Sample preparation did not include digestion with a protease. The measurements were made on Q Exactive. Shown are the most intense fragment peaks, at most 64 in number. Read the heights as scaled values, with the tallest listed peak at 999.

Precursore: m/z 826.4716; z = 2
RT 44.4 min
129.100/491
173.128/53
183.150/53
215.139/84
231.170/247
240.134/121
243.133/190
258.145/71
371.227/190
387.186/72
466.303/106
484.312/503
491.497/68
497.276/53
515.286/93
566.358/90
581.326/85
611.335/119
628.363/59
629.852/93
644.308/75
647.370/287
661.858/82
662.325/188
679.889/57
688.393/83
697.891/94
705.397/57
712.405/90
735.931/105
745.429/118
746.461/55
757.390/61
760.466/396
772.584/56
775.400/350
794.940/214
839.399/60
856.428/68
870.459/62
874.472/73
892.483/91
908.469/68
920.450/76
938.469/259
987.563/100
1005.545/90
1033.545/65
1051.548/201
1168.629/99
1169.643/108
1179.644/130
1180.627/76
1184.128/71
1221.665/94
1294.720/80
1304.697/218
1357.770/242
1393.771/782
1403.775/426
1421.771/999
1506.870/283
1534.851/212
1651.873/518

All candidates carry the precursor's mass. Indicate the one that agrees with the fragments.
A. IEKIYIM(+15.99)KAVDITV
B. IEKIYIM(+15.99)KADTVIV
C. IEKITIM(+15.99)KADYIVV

Candidate B.

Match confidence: very high
Peaks accounted for: {"215.139": "a2", "231.170": "y2", "240.134": "int. EK-H2O", "243.133": "b2", "258.145": "int. EK", "371.227": "b3", "387.186": "int. ADTV", "466.303": "b4-H2O", "484.312": "b4", "611.335": "b10^2", "647.370": "b5", "661.858": "b11^2", "705.397": "y12^2", "760.466": "b6", "874.472": "y8-H2O", "892.483": "y8", "987.563": "y9-H2O", "1005.545": "y9", "1168.629": "y10", "1221.665": "b10", "1304.697": "b11-H2O", "1357.770": "b12-CH4SO", "1393.771": "a12", "1403.775": "b12-H2O", "1421.771": "b12", "1534.851": "b13"}